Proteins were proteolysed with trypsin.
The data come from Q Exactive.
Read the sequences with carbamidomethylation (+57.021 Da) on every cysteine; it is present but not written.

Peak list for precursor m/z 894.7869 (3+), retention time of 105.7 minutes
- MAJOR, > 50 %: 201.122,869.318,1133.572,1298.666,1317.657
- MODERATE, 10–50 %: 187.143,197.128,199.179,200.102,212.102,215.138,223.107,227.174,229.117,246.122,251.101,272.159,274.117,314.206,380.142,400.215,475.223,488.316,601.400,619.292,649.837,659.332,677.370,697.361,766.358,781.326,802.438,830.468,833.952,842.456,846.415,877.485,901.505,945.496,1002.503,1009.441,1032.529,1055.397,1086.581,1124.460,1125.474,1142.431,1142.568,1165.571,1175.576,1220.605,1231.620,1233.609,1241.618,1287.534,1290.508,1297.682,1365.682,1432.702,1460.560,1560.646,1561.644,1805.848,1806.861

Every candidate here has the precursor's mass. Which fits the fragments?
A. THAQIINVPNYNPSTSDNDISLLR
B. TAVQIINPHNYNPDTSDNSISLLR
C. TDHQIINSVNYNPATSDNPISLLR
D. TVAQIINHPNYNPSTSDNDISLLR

D, peptide TVAQIINHPNYNPSTSDNDISLLR. Matched b and y ions per candidate: 12 for A, 8 for B, 2 for C and 16 for D.

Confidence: very high, 99%
Peak assignments:
| m/z | ion |
|---|---|
| 201.122 | b2 |
| 1317.657 | y12 |
| 1133.572 | y10 |
| 1032.529 | y9 |
| 601.400 | y5 |
| 1806.861 | y16 13C |
| 1365.682 | b12 |
| 830.468 | y7 |
| 1241.618 | y22^2 |
| 1220.605 | y11 |
| 488.316 | y4 |
| 659.332 | y12^2 |
| 272.159 | b3 |
| 945.496 | y8 |
| 1805.848 | y16 |
| 400.215 | b4 |
| 877.485 | b8 |
| 314.206 | int ISL |
Further peaks fit a co-eluting peptide: LDVGNFSWGSECCTR, 2+, precursor 894.38. Ions: b2 229.117, y7 869.318, y8 1055.397, y9 1142.431, y12 1460.560